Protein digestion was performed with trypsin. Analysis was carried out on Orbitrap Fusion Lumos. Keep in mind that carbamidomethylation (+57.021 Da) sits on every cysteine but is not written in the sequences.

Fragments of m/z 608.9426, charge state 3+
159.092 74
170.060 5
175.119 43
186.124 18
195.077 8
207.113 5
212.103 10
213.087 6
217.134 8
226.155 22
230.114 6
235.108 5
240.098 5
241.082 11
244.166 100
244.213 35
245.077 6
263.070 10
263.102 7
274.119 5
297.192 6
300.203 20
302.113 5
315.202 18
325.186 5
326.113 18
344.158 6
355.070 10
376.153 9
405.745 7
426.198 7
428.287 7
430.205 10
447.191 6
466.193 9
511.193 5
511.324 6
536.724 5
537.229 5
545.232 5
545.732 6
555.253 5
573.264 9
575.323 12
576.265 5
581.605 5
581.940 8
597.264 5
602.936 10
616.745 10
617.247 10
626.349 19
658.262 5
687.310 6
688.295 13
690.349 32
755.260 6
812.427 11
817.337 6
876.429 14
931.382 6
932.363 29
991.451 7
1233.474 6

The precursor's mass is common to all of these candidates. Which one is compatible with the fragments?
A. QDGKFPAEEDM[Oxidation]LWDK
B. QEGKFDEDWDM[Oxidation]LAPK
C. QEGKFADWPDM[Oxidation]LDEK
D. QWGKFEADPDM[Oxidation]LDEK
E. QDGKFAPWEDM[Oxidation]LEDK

B
Series b and y, matched ions: 0 for A, 7 for B, 0 for C, 0 for D and 0 for E.

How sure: 99%
Fragment assignments: y2 at 244.166 | immonium W at 159.092 | y6 at 690.349 | b8-NH3 at 932.363 | y2-H2O at 226.155 | y6-CH4SO at 626.349 | GK internal at 186.124 | y3 at 315.202 | y7 at 876.429 | b6-NH3 at 688.295 | y5 at 575.323 | y7-CH4SO at 812.427 | b2-NH3 at 241.082 | DM[Oxidation] internal at 263.070 | y7-NH3++ at 430.205 | p-H2O+++ at 602.936 | b10-H2O++ 13C at 617.247 | b10-H2O++ at 616.745 | b8-H2O++ at 466.193 | b5-NH3 at 573.264 | DM[Oxidation]L internal at 376.153 | y4 at 428.287 | y8 at 991.451 | b4-NH3 at 426.198 | FD internal at 263.102 | b7-NH3 at 817.337 | y5-CH4SO at 511.324 | b6-H2O++ at 344.158 | b6-H2O at 687.310 | a2 at 230.114 | b10-NH3 at 1233.474 | b8-H2O at 931.382 | DE internal at 245.077 | DM[Oxidation]LA internal at 447.191 | y3-H2O at 297.192 | b2-H2O at 240.098 | DW internal at 302.113 | DW-CO internal at 274.119 | FD-CO internal at 235.108